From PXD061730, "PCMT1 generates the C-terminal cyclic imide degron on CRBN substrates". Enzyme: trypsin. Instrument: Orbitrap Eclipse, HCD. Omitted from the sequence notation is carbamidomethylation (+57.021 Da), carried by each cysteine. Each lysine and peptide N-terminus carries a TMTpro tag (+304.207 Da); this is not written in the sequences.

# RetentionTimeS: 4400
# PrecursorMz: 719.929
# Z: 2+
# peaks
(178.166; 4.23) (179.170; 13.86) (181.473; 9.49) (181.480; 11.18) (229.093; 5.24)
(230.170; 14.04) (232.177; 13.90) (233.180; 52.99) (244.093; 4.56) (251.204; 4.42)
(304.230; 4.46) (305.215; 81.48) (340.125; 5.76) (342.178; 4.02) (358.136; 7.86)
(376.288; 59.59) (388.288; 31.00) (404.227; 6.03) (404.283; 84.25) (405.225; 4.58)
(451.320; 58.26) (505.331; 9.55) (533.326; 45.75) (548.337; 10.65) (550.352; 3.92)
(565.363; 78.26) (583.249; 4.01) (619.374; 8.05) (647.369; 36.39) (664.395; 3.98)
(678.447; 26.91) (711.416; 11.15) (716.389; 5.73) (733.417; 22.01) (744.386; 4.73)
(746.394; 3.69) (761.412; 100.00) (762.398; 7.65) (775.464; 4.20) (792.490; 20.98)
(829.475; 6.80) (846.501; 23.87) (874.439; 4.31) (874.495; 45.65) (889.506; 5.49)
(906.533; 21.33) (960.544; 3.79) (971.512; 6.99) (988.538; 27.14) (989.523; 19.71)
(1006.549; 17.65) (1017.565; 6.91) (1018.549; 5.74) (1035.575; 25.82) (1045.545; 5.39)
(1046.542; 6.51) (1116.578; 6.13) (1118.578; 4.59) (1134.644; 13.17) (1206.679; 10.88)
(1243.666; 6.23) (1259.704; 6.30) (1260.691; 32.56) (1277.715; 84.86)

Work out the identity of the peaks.
451.320 y1 +K, 565.363 y2 +N, 678.447 y3 +I, 792.490 y4 +N, 906.533 y5 +N, 1035.575 y6 +E, 404.283 b1 +V, 533.326 b2 +E, 647.369 b3 +N, 761.412 b4 +N, 874.495 b5 +I, 988.538 b6 +N, 548.337 y2-NH3, 775.464 y4-NH3, 889.506 y5-NH3, 1017.565 y6-H2O, 1018.549 y6-NH3, 744.386 b4-NH3, 971.512 b6-NH3, 376.288 a1, 505.331 a2, 619.374 a3, 733.417 a4, 846.501 a5, 960.544 a6, 711.416 prec-NH3++, 229.093 int NN, 244.093 int EN, 340.125 int ENN-H2O, 342.178 int NNI, 358.136 int ENN, 305.215 tag ion

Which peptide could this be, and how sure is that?
1. VENNINK [near certain, 99%]

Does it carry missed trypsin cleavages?
Missed sites: 0.

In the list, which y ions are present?
y1, y2, y3, y4, y5 and y6.

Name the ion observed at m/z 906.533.
Assignment for m/z 906.533: y5, i.e. the last 5 residues (NNINK), charge 1+.